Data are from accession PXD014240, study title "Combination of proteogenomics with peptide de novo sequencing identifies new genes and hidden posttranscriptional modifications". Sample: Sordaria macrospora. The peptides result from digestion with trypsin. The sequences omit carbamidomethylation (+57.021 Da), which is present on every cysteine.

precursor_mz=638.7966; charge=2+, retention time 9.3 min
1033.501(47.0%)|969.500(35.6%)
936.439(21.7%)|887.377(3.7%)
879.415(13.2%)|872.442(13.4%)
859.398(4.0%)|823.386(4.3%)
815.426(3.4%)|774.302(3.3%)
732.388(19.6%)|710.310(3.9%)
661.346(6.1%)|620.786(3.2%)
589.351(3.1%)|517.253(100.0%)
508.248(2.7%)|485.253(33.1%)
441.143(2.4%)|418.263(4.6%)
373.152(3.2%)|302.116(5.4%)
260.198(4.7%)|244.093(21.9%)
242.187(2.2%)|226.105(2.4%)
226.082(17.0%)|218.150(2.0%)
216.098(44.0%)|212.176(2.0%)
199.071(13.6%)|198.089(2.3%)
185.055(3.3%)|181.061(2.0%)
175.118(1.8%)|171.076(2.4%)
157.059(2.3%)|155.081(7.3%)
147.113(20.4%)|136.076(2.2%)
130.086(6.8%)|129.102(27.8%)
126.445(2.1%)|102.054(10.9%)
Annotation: E immonium (102.054) | y1-H2O (129.102) | y1-NH3 (130.086) | y1 (147.113) | int. PG (155.081) | a2 (216.098) | b2-H2O (226.082) | y2-H2O (242.187) | b2 (244.093) | y2 (260.198) | int. PGM[Oxidation] (302.116) | int. PGM[Oxidation]A (373.152) | y4 (418.263) | y10-CH4SO^2+ (485.253) | y10-H2O^2+ (508.248) | y10^2+ (517.253) | y6 (661.346) | y7 (732.388) | y8-CH4SO (815.426) | y9-CH4SO (872.442) | y8 (879.415) | y9 (936.439) | y10-CH4SO (969.500) | y10 (1033.501)
Putative peptide: NEPGM[Oxidation]ANESAIK
Reliability: 0.99
Other possibilities: n/a
Formula: C51H85N15O21S
Monoisotopic mass: 1275.5765 Da
Intensity explained: 88%
Cleavages seen: 8 of 11
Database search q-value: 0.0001
Source protein: Transcription initiation factor IIA large subunit (SMACR_05746, A0A8S8ZQN5)
Neutral mass: 1275.579 Da